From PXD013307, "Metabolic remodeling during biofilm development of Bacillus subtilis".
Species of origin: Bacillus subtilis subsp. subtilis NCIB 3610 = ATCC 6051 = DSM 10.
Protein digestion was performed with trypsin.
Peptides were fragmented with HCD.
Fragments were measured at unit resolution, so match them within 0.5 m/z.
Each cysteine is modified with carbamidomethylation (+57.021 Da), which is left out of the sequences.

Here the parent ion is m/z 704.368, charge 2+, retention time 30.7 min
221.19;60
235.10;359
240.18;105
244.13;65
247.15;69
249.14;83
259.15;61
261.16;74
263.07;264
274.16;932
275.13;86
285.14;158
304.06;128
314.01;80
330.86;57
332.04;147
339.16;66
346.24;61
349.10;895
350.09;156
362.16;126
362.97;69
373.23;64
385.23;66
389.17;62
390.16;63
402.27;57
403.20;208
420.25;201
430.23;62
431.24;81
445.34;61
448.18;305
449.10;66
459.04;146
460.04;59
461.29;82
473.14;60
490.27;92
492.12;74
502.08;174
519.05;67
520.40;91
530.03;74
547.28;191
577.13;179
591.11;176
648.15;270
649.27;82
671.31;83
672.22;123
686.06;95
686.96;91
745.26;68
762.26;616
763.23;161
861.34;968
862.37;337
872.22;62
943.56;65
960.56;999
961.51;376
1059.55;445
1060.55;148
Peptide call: GQYVVVNASTDVR
Estimated confidence: 99%
Intensity explained: 67%; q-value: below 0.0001; Protein: Aminopeptidase AmpS (ampS, P39762); Organism: Bacillus subtilis; Neutral mass: 1406.721 Da
Assigned peaks: 274.16 -> y2, 389.17 -> y3, 490.27 -> y4, 577.13 -> y5, 648.15 -> y6, 762.26 -> y7, 861.34 -> y8, 960.56 -> y9, 1059.55 -> y10, 349.10 -> b3, 448.18 -> b4, 547.28 -> b5, 473.14 -> y4-NH3, 745.26 -> y7-NH3, 332.04 -> b3-NH3, 430.23 -> b4-H2O, 420.25 -> a4, 431.24 -> b4-NH3 or y8^2+, 350.09 -> b3 isotope, 449.10 -> b4 isotope, 649.27 -> y6 isotope, 763.23 -> y7 isotope, 862.37 -> y8 isotope, 961.51 -> y9 isotope, 1060.55 -> y10 isotope